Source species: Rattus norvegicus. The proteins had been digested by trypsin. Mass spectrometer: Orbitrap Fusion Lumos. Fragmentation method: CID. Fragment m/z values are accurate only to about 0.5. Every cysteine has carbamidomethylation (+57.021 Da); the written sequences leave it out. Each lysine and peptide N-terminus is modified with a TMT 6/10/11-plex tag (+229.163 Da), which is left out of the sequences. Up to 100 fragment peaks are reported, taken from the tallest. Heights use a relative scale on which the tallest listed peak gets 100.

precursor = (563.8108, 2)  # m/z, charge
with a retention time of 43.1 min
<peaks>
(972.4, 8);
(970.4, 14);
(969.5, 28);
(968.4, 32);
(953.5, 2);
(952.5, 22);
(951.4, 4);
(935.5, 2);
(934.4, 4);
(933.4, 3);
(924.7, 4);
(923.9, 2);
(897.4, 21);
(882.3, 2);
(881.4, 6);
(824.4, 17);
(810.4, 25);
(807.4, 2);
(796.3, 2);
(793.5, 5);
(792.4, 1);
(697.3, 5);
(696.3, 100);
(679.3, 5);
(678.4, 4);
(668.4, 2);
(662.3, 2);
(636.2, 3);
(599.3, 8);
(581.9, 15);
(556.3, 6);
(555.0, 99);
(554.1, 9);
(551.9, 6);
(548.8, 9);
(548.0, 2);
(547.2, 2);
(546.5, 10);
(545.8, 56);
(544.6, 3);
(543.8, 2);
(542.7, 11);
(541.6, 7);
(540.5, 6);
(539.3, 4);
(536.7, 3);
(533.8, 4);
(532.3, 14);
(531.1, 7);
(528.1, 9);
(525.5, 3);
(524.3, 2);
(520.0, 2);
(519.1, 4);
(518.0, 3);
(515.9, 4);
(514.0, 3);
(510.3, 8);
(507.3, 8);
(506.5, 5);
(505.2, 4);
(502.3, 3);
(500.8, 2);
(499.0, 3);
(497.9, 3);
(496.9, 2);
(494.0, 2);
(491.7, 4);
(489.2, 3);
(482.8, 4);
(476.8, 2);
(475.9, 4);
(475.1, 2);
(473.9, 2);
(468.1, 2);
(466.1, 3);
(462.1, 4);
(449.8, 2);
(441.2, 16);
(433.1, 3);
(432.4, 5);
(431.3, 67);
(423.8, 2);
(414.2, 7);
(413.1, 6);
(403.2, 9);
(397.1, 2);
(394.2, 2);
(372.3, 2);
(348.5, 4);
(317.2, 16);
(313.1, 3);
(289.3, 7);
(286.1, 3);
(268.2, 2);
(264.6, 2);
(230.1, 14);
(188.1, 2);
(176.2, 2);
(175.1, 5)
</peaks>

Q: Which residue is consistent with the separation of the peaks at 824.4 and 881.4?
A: The spacing of 57.0 matches glycine (G), whose residue mass is 57.0.

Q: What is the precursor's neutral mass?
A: 1125.607 Da = 2 × (m/z − 1.00728).

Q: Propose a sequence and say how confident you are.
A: SNPPAQGAR
Probability correct: 99%
Lower-ranked matches: none close

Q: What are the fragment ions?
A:
175.1  y1 +R
502.3  y5
599.3  y6 +P
696.3  y7 +P
810.4  y8 +N
317.2  b1 +S
528.1  b3 +NP
824.4  b6 +PAQ
881.4  b7 +G
952.5  b8 +A
286.1  y3-17
510.3  b3-18
934.4  b8-18
289.3  a1
403.2  a2
668.4  a5
431.3  b2 or y4
555.0  p-18^2
697.3  y7 M+1
882.3  b7 M+1
953.5  b8 M+1

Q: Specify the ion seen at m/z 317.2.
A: m/z 317.2 is identified as b1, representing the first residue (S), charge 1+.

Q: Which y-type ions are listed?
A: y1, y5, y6, y7 and y8.

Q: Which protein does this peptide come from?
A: Aspartate aminotransferase, cytoplasmic (Got1, P13221), residues 297 to 305.